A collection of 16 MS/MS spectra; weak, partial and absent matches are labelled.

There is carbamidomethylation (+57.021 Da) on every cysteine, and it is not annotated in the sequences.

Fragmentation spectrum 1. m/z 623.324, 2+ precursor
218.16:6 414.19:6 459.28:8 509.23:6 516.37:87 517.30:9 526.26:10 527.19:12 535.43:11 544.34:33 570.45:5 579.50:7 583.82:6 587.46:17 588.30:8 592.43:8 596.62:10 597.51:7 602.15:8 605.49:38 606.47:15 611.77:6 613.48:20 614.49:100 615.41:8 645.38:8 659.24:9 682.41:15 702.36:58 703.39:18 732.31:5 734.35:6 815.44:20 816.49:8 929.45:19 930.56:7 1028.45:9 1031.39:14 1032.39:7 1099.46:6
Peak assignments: 218.16 is y2 | 414.19 is b5-NH3 | 459.28 is y4 | 526.26 is b6-H2O | 527.19 is b6-NH3 | 535.43 is y10-H2O²⁺ | 544.34 is b6 or y10²⁺ | 570.45 is y5-NH3 | 587.46 is y5 | 588.30 is y5 13C | 614.49 is prec-H2O²⁺ | 659.24 is b7 | 702.36 is y6 | 703.39 is y6 13C | 815.44 is y7 | 816.49 is y7 13C | 929.45 is y8 | 930.56 is y8 13C | 1028.45 is b10 | 1099.46 is b11
Call: ASGTNIDQQIAK (0.99)
PTMs: none

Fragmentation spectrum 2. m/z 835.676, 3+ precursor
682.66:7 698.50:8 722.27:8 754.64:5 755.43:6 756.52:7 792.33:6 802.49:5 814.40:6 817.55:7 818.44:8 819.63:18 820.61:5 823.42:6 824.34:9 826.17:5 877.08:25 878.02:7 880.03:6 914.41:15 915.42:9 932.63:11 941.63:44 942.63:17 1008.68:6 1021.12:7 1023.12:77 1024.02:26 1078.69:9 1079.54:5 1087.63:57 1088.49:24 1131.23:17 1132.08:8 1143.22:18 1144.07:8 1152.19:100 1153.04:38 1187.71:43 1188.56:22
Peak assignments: 698.50 is y10²⁺ | 802.49 is y6 | 819.63 is y12²⁺ | 877.08 is y13²⁺ | 932.63 is y14-H2O²⁺ | 941.63 is y14²⁺ | 1023.12 is y15²⁺ | 1078.69 is y16-H2O²⁺ | 1087.63 is y16²⁺ | 1152.19 is y17²⁺ | 1187.71 is y18²⁺
Call: MAEEYEDEIEDWYFNHQEK (0.99)
PTMs: none

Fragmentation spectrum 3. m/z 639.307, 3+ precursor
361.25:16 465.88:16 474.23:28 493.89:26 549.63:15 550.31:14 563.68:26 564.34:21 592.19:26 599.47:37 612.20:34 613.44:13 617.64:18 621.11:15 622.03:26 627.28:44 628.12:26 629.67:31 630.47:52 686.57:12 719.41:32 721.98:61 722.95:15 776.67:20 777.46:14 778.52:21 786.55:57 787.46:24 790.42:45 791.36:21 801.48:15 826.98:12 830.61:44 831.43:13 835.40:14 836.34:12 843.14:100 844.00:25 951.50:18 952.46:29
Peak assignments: 361.25 is y3 | 465.88 is b8²⁺ | 474.23 is y4 or b4 | 493.89 is y9²⁺ | 563.68 is b10²⁺ | 599.47 is b11²⁺ | 629.67 is y11²⁺ | 686.57 is y12²⁺ | 719.41 is y6 | 721.98 is y13²⁺ or b13²⁺ | 778.52 is b14²⁺ | 786.55 is y14²⁺ | 790.42 is y7 | 791.36 is y7 13C | 843.14 is y15²⁺
Call: ACLEANRDPVANMLGER (0.99)
PTMs: only the fixed ones

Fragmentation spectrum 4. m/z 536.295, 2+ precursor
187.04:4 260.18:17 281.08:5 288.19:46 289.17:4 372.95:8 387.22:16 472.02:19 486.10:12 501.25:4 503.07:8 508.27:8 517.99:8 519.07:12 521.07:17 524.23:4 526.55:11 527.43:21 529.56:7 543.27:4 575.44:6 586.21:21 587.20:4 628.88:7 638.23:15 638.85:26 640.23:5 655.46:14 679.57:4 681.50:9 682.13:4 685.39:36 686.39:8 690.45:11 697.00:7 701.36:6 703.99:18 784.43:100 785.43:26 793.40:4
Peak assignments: 260.18 is a2 | 288.19 is b2 | 387.22 is b3 | 472.02 is y4 | 486.10 is b4 or y8²⁺ | 527.43 is prec-H2O²⁺ | 586.21 is y5 | 587.20 is y5 13C | 685.39 is y6 | 686.39 is y6 13C | 784.43 is y7 | 785.43 is y7 13C | 793.40 is b7-NH3
Call: TWVVNPIDK (0.99)
PTMs: none

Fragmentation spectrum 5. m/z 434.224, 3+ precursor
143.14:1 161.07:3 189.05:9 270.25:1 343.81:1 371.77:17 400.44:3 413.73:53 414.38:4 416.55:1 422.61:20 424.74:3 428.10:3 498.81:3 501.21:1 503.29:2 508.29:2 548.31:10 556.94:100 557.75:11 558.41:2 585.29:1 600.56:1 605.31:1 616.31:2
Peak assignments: 161.07 is a2 | 189.05 is b2 | 371.77 is y10³⁺ | 400.44 is y7²⁺ | 498.81 is b9²⁺ | 556.94 is y10²⁺
Call: TSPTDLMIHASK (0.99)
PTMs: none

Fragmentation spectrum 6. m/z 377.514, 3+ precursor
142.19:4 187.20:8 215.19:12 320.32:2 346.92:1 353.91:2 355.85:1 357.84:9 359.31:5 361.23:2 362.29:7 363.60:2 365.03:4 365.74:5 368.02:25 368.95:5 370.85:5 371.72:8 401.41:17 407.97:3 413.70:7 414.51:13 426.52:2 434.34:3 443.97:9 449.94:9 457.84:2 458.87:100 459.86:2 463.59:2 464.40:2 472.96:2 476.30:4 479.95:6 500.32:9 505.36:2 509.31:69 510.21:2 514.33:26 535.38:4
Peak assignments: 187.20 is a2 | 215.19 is b2 | 357.84 is y6²⁺ or b7-H2O²⁺ | 371.72 is prec-H2O³⁺ | 401.41 is y7²⁺ | 449.94 is y8-H2O²⁺ | 458.87 is y8²⁺ | 500.32 is y9-H2O²⁺ | 509.31 is y9²⁺ | 514.33 is b5
Call: ITDSPSMHSR (0.95)
PTMs: none | Protein: Threonine synthase-like 1 (CGI_10009616, K1PRV2)

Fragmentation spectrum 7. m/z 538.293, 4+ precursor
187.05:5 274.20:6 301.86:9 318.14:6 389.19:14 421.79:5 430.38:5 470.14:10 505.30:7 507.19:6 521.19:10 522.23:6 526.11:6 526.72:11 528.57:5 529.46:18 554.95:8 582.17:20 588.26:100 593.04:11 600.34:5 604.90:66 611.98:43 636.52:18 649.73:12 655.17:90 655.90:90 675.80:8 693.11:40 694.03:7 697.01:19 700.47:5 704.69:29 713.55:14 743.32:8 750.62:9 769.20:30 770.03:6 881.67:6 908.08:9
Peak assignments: 187.05 is b2 | 318.14 is b3 | 389.19 is b4 | 470.14 is y12³⁺ | 554.95 is y9²⁺ | 588.26 is y15³⁺ | 611.98 is y16³⁺ | 636.52 is y5-H2O | 655.17 is y11²⁺ | 704.69 is y12²⁺ | 743.32 is b7 | 769.20 is y13²⁺ | 881.67 is y15²⁺ | 908.08 is y16-H2O²⁺
Call: GEMAPQEVTVELIVEHIKK (0.90)
PTMs: none

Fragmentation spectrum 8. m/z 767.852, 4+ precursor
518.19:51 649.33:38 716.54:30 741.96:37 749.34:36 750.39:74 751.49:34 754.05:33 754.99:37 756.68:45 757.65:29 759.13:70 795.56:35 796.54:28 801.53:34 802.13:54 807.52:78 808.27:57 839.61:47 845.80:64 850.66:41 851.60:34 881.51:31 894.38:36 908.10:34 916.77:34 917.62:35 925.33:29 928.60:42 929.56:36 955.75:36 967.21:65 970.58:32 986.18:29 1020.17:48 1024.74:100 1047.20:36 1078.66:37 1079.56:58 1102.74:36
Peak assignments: 518.19 is y4 | 649.33 is y5 | 750.39 is y6 | 751.49 is y6 13C | 916.77 is y14²⁺ | 925.33 is y22-H2O³⁺ | 1047.20 is y16²⁺ | 1078.66 is b17²⁺
Call: YNQEIQEAM[Oxidation]IFENHYTQYTMETLR (0.80); else YNQEIQEAMIFENHYTQYTM[Oxidation]ETLR (0.05)
The fragments leave the site open.
Protein: Alpha-actinin, sarcomeric (CGI_10003110, K1RH58)

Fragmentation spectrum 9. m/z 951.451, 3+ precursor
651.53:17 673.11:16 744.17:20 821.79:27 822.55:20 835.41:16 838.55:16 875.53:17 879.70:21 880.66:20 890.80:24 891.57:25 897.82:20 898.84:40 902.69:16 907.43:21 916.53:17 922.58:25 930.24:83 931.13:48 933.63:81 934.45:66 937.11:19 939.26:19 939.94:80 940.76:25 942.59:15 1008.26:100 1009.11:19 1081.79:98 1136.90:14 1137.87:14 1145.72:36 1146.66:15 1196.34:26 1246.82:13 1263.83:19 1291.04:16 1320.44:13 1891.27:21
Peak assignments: 651.53 is y13²⁺ | 744.17 is y15²⁺ | 821.79 is y17²⁺ | 838.55 is b8 | 879.70 is y18²⁺ | 930.24 is y19²⁺ | 1008.26 is y21²⁺ | 1081.79 is y22²⁺ or b22²⁺ | 1145.72 is y23²⁺ | 1196.34 is y24²⁺ | 1246.82 is y25²⁺
Call: GSTDTTQFGVTDGVNAGPYGHVADSSAIK (0.90)
PTMs: none

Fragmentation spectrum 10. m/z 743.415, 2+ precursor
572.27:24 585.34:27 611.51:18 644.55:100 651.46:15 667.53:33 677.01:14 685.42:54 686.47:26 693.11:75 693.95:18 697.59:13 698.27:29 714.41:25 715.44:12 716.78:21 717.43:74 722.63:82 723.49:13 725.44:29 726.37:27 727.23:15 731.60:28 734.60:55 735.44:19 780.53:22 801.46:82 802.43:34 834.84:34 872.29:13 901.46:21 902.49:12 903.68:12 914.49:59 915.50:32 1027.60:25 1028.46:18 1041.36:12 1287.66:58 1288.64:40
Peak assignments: 572.27 is b5 | 585.34 is y5 | 644.55 is y11²⁺ | 685.42 is b6 | 686.47 is b6 13C | 693.11 is y12²⁺ | 714.41 is y6 | 715.44 is y6 13C | 734.60 is prec-H2O²⁺ | 801.46 is y7 | 802.43 is y7 13C | 901.46 is b8 | 902.49 is b8 13C | 914.49 is y8 | 915.50 is y8 13C | 1027.60 is y9 | 1028.46 is y9 13C | 1287.66 is y11 | 1288.64 is y11 13C
Call: TPPYLISEPEVIK (0.99)
PTMs: none

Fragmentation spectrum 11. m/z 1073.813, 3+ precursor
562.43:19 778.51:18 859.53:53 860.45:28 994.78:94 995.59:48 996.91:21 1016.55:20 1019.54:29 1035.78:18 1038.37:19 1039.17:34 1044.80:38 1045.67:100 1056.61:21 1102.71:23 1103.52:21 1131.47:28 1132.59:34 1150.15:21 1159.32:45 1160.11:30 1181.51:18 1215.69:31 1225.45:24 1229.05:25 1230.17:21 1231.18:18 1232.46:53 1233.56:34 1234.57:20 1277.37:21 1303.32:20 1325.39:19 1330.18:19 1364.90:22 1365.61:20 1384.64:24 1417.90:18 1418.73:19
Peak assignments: 562.43 is y6 | 859.53 is y9 | 860.45 is y9 13C | 994.78 is y18²⁺ | 1016.55 is b9 | 1019.54 is y10 | 1044.80 is y19²⁺ | 1102.71 is y20²⁺ | 1131.47 is b10 | 1150.15 is y21-H2O²⁺ | 1159.32 is y21²⁺ | 1232.46 is b11 | 1233.56 is b11 13C | 1384.64 is y13
Call: NWASSLDELDTPIETYSDYCPTVAAGTDK (0.90)
PTMs: only the fixed ones

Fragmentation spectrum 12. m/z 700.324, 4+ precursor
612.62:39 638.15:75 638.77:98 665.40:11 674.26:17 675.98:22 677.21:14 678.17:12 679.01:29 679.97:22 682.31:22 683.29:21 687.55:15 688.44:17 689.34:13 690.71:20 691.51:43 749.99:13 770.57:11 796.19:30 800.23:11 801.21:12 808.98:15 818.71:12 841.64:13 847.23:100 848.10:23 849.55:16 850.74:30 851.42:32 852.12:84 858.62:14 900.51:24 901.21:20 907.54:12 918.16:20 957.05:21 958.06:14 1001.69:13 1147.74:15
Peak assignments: 808.98 is y21³⁺ | 847.23 is y22³⁺ | 850.74 is b14²⁺ or y15²⁺ | 852.12 is b22³⁺ | 907.54 is y16²⁺ | 1001.69 is y18²⁺
Call: VCDDCFSTITDEEKAPLATFHDVK (0.90)
PTMs: only the fixed ones

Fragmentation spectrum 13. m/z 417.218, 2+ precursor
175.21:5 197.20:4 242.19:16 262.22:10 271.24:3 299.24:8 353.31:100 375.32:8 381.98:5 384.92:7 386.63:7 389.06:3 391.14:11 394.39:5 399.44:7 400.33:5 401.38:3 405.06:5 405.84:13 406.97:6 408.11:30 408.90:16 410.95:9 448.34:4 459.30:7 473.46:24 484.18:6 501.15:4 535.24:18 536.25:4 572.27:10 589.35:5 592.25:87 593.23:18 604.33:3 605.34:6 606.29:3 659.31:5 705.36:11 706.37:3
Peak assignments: 175.21 is y1 | 242.19 is b3 | 262.22 is y2 | 271.24 is a4 | 299.24 is b4 | 353.31 is y6²⁺ | 375.32 is y3 | 408.11 is prec-H2O²⁺ | 459.30 is b5 | 535.24 is y4 | 536.25 is y4 13C | 572.27 is b6 | 592.25 is y5 | 593.23 is y5 13C | 659.31 is b7 | 705.36 is y6 | 706.37 is y6 13C
Call: GAIGCLSR (0.99)
PTMs: only the fixed ones | Protein: EF-hand domain-containing protein (A0A8W8IEN9)

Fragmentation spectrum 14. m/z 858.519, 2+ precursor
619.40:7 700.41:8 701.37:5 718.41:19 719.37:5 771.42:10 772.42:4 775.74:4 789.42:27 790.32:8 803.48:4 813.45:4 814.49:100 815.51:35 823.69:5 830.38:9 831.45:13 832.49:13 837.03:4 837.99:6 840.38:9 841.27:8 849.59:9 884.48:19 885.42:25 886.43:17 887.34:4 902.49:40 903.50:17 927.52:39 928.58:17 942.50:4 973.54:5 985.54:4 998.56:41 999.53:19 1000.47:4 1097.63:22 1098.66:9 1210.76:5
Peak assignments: 619.40 is b5 | 700.41 is b6-H2O or y7-NH3 | 718.41 is b6 | 719.37 is b6 13C | 771.42 is b7-H2O | 789.42 is b7 | 790.32 is b7 13C | 814.49 is y8 | 815.51 is y8 13C | 849.59 is prec-H2O²⁺ | 884.48 is b8-H2O | 885.42 is b8-NH3 | 886.43 is b8-NH3 13C | 902.49 is b8 | 903.50 is b8 13C | 927.52 is y9 | 928.58 is y9 13C | 998.56 is y10 | 1097.63 is y11 | 1098.66 is y11 13C | 1210.76 is y12
Call: LTQYLVALPTGSVILK (0.90)
PTMs: none

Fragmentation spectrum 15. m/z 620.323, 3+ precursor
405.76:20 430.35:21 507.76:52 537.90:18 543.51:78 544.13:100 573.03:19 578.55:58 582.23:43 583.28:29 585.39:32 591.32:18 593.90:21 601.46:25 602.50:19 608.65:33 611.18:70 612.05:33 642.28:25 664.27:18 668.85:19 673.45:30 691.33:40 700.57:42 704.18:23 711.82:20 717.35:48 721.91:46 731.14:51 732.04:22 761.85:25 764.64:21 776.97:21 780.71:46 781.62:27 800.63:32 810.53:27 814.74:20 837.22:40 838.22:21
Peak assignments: 405.76 is y7²⁺ | 578.55 is y10²⁺ | 582.23 is y15³⁺ | 593.90 is b10²⁺ | 673.45 is y6 | 700.57 is y12²⁺ | 704.18 is b6 | 764.64 is y13²⁺ | 800.63 is b14²⁺ | 810.53 is y7
Call: DDTKEDVFVHQTAIIK (0.90)
PTMs: none

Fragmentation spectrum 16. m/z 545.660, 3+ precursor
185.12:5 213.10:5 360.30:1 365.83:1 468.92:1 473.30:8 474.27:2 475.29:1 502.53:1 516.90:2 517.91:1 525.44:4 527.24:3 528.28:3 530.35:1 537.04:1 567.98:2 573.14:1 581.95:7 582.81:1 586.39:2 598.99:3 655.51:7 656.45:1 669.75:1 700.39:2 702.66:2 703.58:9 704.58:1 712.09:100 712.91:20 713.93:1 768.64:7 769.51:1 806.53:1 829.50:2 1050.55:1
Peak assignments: 185.12 is a2 | 213.10 is b2 | 473.30 is y4 | 474.27 is y4 13C | 525.44 is b9²⁺ | 581.95 is b10²⁺ | 598.99 is y10²⁺ | 655.51 is y11²⁺ | 700.39 is y6 | 703.58 is y12-NH3²⁺ | 712.09 is y12²⁺ | 768.64 is y13²⁺ | 806.53 is b7 | 829.50 is y7
Call: VILLHVMENLINVK (0.99)
PTMs: none

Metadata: The sample originates from Magallana gigas. Digestion: trypsin. Fragment tolerance: 0.5 m/z.